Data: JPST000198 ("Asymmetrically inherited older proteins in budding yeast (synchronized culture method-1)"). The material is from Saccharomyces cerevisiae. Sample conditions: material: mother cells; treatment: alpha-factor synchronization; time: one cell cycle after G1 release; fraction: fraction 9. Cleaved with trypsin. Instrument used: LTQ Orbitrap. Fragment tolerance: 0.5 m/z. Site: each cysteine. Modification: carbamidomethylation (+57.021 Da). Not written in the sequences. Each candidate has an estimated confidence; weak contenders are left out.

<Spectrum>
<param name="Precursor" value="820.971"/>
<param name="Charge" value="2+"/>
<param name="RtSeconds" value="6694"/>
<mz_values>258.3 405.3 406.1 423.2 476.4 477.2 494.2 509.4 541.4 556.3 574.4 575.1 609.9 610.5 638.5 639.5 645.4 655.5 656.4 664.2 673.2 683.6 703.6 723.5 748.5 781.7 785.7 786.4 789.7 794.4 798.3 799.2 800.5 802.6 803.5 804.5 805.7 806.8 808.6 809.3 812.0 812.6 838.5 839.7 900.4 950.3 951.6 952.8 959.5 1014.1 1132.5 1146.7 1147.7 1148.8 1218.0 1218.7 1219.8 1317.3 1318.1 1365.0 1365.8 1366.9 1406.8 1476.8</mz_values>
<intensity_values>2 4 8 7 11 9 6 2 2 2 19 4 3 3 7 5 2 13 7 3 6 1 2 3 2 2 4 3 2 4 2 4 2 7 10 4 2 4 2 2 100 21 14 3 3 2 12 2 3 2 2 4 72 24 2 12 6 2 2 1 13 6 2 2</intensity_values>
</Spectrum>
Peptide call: QFFAPVIDITTLAAK[Label:13C(6)]
Reliability: confident, 99%
Mods: a heavy SILAC label on K15; Formula: C72[13C]6H123N17O21; Calculated mass: 1639.9281 Da; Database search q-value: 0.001; Source protein: Uncharacterized oxidoreductase TDA5 (TDA5, Q06417); Location: 263-277; Neutral mass: 1639.927 Da; Order taken from the database: Q1-F2, P5-V6, T10-K15
Interpreted peaks: [(610.5, "y6"), (723.5, "y7"), (838.5, "y8"), (951.6, "y9"), (1147.7, "y11"), (1218.7, "y12"), (609.9, "y12^2+"), (1365.8, "y13"), (423.2, "b3"), (494.2, "b4"), (803.5, "b7"), (405.3, "b3-H2O"), (406.1, "b3-NH3"), (673.2, "b6-NH3"), (786.4, "b7-NH3"), (900.4, "b8-H2O"), (476.4, "y9^2+ or b4-H2O"), (574.4, "b5-NH3 or y11^2+"), (812.0, "parent-H2O^2+"), (804.5, "b7 13C"), (839.7, "y8 13C"), (1148.8, "y11 13C"), (1219.8, "y12 13C"), (1366.9, "y13 13C")]